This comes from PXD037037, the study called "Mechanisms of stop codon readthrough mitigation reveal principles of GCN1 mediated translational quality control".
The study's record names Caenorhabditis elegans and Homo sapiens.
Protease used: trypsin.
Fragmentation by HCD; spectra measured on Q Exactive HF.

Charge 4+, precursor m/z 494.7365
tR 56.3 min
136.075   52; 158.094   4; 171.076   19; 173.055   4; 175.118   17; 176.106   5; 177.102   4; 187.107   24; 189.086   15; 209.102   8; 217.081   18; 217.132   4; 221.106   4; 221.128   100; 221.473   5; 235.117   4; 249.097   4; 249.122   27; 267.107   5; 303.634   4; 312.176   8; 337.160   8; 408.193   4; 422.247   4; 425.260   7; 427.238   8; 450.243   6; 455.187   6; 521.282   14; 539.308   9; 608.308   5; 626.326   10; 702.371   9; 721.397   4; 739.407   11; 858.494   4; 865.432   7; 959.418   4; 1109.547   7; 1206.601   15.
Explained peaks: 136.08 (immonium Y); 217.08 (b_2); 175.12 (y_1); 189.09 (a_2); 1206.60 (y_9); 539.31 (y_4); 702.37 (y_5); 312.18 (y_2); 865.43 (y_6); 425.26 (y_3); 1109.55 (y_8); 455.19 (int(STEH)); 408.19 (int(PFY)); 158.09 (y_1-NH3)
Rank 1: TDVSTEHPPFYYNIHR - 0.99
PTMs: none
Molecular formula: C90H126N24O27
Theoretical neutral mass: 1974.9224 Da
Share of listed intensity explained: 38%
Species: Homo sapiens
Observed mass: 1974.917 Da